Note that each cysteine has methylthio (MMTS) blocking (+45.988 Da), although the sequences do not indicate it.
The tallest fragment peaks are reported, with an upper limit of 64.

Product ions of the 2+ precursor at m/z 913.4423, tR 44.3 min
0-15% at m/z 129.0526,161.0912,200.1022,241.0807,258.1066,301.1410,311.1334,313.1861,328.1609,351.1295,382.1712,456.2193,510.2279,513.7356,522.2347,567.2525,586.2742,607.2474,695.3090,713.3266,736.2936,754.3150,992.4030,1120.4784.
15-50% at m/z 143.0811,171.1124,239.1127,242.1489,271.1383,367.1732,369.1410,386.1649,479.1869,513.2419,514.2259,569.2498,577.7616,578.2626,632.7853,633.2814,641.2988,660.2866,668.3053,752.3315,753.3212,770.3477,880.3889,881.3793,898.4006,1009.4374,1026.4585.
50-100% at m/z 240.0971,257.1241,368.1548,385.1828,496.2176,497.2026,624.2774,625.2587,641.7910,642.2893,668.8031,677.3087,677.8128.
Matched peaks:
m/z 161.0912: y2
m/z 258.1066: b2
m/z 386.1649: b3
m/z 514.2259: b4
m/z 642.2893: b5
m/z 770.3477: b6
m/z 898.4006: b7
m/z 1026.4585: b8
m/z 143.0811: y2-H2O
m/z 313.1861: y4-H2O
m/z 240.0971: b2-H2O
m/z 241.0807: b2-NH3
m/z 368.1548: b3-H2O
m/z 369.1410: b3-NH3
m/z 496.2176: b4-H2O
m/z 497.2026: b4-NH3
m/z 624.2774: b5-H2O
m/z 625.2587: b5-NH3
m/z 752.3315: b6-H2O
m/z 753.3212: b6-NH3
m/z 880.3889: b7-H2O
m/z 881.3793: b7-NH3
m/z 1009.4374: b8-NH3
m/z 171.1124: internal AV
m/z 200.1022: internal QA
m/z 242.1489: internal AAV
m/z 257.1241: internal QQ
m/z 271.1383: internal QAA
m/z 328.1609: internal QQA
m/z 385.1828: internal QQQ
m/z 456.2193: internal QQQA
m/z 513.2419: internal QQQQ
Proposed peptide: QEQQQQQQQQAAAVAAA (99%)
Molecular formula: C73H120N26O29; Theoretical neutral mass: 1824.8715 Da; Cleavages seen: 8 of 16; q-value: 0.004; Specificity: one end was not made by the enzyme

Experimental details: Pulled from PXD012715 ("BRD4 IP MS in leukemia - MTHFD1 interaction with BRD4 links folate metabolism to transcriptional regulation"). The sample under study is from Homo sapiens. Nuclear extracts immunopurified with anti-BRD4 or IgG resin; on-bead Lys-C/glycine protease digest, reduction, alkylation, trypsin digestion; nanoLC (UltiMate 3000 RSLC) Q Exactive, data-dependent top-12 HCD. Conditions of this sample: material: nuclear extract of leukemia cells; extract: BRD4 immunopurification, on-bead digest. Cleaved with trypsin. These are HCD spectra acquired on Q Exactive.